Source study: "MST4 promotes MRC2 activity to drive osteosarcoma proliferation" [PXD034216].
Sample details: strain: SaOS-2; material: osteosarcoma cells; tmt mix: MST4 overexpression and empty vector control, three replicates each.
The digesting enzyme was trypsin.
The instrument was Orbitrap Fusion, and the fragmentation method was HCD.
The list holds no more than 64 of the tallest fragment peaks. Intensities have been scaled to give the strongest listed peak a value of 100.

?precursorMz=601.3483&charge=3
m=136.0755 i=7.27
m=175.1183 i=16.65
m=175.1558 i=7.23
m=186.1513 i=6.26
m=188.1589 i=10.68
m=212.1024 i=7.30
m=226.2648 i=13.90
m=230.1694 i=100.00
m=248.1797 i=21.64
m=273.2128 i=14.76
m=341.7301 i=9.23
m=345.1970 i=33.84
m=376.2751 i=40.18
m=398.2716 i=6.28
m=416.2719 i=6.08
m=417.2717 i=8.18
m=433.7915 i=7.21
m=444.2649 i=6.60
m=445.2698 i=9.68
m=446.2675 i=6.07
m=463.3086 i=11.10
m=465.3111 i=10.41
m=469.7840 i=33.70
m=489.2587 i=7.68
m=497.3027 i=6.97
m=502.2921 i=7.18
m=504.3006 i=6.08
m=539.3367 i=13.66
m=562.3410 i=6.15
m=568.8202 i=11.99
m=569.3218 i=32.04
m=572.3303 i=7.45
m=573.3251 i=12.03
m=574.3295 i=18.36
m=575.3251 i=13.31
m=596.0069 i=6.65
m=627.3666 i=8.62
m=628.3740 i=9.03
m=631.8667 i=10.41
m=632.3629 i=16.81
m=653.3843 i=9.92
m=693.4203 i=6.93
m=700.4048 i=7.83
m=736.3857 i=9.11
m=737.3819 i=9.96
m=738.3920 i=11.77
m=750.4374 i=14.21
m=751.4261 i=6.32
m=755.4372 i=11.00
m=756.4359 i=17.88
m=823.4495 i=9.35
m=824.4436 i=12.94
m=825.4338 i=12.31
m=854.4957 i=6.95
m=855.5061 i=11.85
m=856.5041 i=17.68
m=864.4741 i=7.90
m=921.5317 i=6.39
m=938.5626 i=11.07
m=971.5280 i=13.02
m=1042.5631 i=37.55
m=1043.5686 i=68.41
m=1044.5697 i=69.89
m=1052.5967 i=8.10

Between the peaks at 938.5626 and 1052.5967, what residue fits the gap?
The gap amounts to 114.0341; the matching residue is asparagine (N) at residue mass 114.0429.

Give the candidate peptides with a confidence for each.
* [+229.1629]-QRPVIDNPNYK[+229.1629]: firm

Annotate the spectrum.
[(136.0755, "Y immonium"), (230.1694, "tag ion"), (376.2751, "y1"), (469.7840, "b6^2"), (497.3027, "b2-NH3"), (539.3367, "y2"), (575.3251, "b8^2"), (632.3629, "b9^2"), (653.3843, "y3"), (693.4203, "b4-NH3"), (750.4374, "y4"), (864.4741, "y5"), (921.5317, "b6-NH3"), (938.5626, "b6"), (1052.5967, "b7")]

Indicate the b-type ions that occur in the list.
b6, b7, b8 and b9.

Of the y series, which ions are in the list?
y1, y2, y3, y4 and y5.